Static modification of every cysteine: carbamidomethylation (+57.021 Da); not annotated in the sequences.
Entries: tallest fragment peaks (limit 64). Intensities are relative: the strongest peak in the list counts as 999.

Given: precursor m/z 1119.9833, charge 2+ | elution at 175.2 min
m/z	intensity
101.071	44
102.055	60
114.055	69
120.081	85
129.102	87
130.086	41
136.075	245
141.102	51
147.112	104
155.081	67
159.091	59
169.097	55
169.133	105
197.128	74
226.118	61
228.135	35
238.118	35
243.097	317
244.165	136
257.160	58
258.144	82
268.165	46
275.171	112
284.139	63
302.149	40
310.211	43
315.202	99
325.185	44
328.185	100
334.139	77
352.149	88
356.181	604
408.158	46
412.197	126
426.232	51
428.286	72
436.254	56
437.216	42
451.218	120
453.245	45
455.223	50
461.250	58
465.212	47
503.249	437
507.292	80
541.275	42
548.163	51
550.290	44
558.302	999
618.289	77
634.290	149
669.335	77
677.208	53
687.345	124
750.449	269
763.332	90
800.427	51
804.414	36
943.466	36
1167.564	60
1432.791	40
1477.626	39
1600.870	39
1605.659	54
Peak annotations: 101.071 (imm(Q)) | 102.055 (imm(E)) | 114.055 (b1) | 120.081 (imm(F)) | 129.102 (y1-18) | 130.086 (y1-17) | 147.112 (y1) | 159.091 (imm(W)) | 243.097 (b2) | 257.160 (y2-18) | 258.144 (y2-17) | 275.171 (y2) | 284.139 (int(PW)) | 328.185 (a3) | 356.181 (b3) | 408.158 (int(FME)) | 412.197 (int(PWQ)) | 461.250 (y3) | 503.249 (b4) | 541.275 (y4-17) | 548.163 (int(ECEE)) | 558.302 (y4) | 634.290 (b5) | 669.335 (y5-18) | 687.345 (y5) | 763.332 (b6) | 800.427 (y6) | 1605.659 (y12)
Putative peptide: (+42.01)-AELFMECEEEELEPWQK - 0.99
Modified residues: acetylation on the N-terminus | Intensity explained: 62% | Cleavages seen: 12 of 16 | Observed mass: 2237.952 Da

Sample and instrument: The specimen is from Homo sapiens. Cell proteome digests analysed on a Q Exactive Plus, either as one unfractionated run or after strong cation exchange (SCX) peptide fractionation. Conditions of this sample: method: strong cation exchange fractionation; extract: strong cation exchange peptide fraction; fraction: SCX fraction 3. Frag. method: HCD.